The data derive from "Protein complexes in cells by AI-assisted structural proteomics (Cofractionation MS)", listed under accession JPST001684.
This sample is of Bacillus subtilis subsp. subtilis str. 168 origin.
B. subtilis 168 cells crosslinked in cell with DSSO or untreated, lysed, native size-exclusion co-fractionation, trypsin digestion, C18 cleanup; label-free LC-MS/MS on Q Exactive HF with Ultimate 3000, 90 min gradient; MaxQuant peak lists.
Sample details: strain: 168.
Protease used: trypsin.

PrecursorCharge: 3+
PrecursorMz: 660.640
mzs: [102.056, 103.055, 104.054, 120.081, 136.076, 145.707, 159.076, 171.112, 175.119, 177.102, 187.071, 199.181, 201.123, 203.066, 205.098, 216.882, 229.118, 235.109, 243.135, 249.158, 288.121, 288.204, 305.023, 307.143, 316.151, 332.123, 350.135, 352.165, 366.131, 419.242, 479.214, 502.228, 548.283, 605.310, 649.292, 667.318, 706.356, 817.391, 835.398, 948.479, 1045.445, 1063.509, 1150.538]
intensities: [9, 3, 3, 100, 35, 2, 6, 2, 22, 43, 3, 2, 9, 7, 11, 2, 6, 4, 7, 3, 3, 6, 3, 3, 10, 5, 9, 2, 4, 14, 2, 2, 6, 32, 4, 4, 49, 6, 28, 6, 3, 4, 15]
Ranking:
  GFFSDLYSDLETGEMIR (99%)
Modifications: none; Formula: C88H130N20O30S; Calculated mass: 1978.8982 Da; Explained intensity: 95%; Source protein: Uncharacterized EAL-domain containing protein YkuI (ykuI, O35014); Location: 363-379
Fragment assignments:
mz,ion
175.119,y(1)
288.204,y(2)
419.242,y(3)
548.283,y(4)
605.310,y(5)
706.356,y(6)
835.398,y(7)
948.479,y(8)
1063.509,y(9)
1150.538,y(10)
205.098,b(2)
352.165,b(3)
667.318,b(6)
817.391,y(7)-H2O
649.292,b(6)-H2O
177.102,a(2)
159.076,int. TG
187.071,int. GE
201.123,int. DL-CO
203.066,int. SD
229.118,int. DL
235.109,int. FS
243.135,int. LE
288.121,int. ETG
316.151,int. SDL
332.123,int. FSD-H2O
350.135,int. FSD
366.131,int. YSD
479.214,int. SDLY
102.056,imm E
104.054,imm M
120.081,imm F
136.076,imm Y